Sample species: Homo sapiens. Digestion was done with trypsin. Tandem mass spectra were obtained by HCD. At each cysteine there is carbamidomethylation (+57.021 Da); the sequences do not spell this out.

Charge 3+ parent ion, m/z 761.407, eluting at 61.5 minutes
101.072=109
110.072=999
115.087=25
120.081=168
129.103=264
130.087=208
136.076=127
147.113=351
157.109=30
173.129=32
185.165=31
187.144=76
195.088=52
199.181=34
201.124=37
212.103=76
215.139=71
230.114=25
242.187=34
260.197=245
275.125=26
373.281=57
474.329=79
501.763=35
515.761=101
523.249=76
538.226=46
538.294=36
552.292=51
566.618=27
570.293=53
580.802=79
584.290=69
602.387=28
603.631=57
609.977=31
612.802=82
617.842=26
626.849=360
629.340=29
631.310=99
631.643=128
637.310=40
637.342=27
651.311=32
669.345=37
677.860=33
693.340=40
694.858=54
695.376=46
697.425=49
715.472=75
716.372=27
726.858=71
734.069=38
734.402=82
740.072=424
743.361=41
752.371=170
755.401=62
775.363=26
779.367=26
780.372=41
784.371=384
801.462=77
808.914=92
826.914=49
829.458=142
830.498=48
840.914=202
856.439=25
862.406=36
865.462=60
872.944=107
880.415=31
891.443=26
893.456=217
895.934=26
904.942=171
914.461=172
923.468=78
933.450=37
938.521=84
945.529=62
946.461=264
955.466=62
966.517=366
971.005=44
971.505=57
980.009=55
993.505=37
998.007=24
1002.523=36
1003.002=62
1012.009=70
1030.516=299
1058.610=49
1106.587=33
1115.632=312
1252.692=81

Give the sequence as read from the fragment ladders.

With m/z 761.407 and charge 3+, the precursor has a neutral mass of 2281.199 Da.

y series | from C-terminus | start H2O + H+ (19.018):
y1 147.113: +128.095 = K
y2 260.197: +113.084 = L/I
y3 373.281: +113.084 = L/I
y4 474.329: +101.048 = T
y5 602.387: +128.058 = Q
y6 715.472: +113.085 = L/I
y7 830.498: +115.026 = D
y8 945.529: +115.031 = D
y9 1058.610: +113.081 = L/I
y10 1115.632: +57.022 = G
y11 1252.692: +137.060 = H
From the last y ion to the intact peptide (MH+): 1029.51 = a gap, left open

b series, read from the N-terminus, beginning at a proton (1.007):
b? 693.340: +692.333 = a gap, left open
b? 780.372: +87.032 = S
b? 893.456: +113.084 = L/I
b? 1030.516: +137.060 = H

Sequence with mass gaps: [692.333 Da]SLHHGLDDLQTLLK. Leu and Ile weigh the same, so both are written L.

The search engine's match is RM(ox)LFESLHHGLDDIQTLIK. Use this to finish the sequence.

The gap of 692.333 is RM(ox)LFE, calculated 692.332.
Total: 2281.189 Da calculated, 2281.199 Da from the precursor.

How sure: confident, 99%
Explained peaks: 101.072 Imm-Q, 110.072 Imm-H, 120.081 Imm-F, 129.103 y1-18, 130.087 y1-17, 147.113 y1, 173.129 int SL-28, 187.144 y3^2, 195.088 int HG, 201.124 int SL, 212.103 int QT-18, 215.139 int TL, 230.114 int QT, 242.187 y2-18, 260.197 y2, 275.125 int HH, 373.281 y3, 474.329 y4, 515.761 b8^2, 584.290 b9^2, 602.387 y5, 612.802 b10^2, 617.842 y11-18^2, 626.849 y11^2, 629.340 b5-64, 669.345 b11^2, 693.340 b5, 695.376 y12^2, 715.472 y6, 716.372 b6-64, 726.858 b12^2, 740.072 precursor-64^3, 755.401 precursor-18^3, 775.363 b13-18^2, 780.372 b6, 784.371 b13^2, 829.458 b7-64, 830.498 y7, 840.914 b14^2, 865.462 a7, 893.456 b7, 895.934 b15-18^2, 904.942 b15^2, 945.529 y8, 946.461 b16-18^2, 955.466 b16^2, 966.517 b8-64, 1002.523 a8, 1003.002 b17-18^2, 1012.009 b17^2, 1030.516 b8, 1058.610 y9, 1115.632 y10, 1252.692 y11